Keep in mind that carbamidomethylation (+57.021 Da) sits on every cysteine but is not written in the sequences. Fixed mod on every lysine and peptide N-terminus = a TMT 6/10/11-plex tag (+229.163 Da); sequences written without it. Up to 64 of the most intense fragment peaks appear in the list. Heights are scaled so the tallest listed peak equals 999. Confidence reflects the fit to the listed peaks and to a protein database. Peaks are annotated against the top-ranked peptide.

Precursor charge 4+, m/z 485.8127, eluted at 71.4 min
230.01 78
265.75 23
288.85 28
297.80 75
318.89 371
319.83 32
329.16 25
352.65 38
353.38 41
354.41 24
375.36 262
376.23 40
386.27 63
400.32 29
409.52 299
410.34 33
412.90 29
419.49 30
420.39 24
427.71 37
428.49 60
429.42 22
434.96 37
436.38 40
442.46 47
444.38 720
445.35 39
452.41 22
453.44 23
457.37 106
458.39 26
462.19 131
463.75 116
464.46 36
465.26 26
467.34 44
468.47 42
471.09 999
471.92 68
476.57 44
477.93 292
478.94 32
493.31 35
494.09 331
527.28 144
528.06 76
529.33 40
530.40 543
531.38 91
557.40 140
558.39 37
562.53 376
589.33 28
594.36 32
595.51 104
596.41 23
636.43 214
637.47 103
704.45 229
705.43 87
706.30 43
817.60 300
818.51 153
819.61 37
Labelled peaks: 471.09: b8^3 | 444.38: y4^2 | 530.40: y3 | 562.53: y6^2 | 494.09: y5^2 | 817.60: b5 | 409.52: b5^2 | 477.93: b6^2 | 375.36: y6^3 | 704.45: b4 | 818.51: b5 13C | 527.28: b7^2 | 557.40: b3 | 462.19: y8^3 | 531.38: y3 13C | 705.43: b4 13C | 428.49: b2 | 558.39: b3 13C | 329.16: b1 | 429.42: b2 13C
Possible sequences:
- VVEFLHVKPGK: secure, 99%
PTMs: only the fixed ones
Molecular formula: C84[13C]12H157N18[15N]3O20
Explained intensity: 68%
Bond coverage: 8 of 10
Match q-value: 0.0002
Protein match: Elongation factor P (efp, Q54760)
Residues: 22-32
Organism: Synechococcus elongatus

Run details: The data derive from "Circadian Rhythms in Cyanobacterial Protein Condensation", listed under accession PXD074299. The sample originates from Synechococcus elongatus PCC 7942 = FACHB-805. Recorded for this sample: strain: PCC 7942; time: dusk; extract: insoluble pellet fraction. The protease here was trypsin. Instrument: Orbitrap Fusion Lumos; fragmentation: CID. Fragment masses are of low resolution, good to about 0.5 m/z.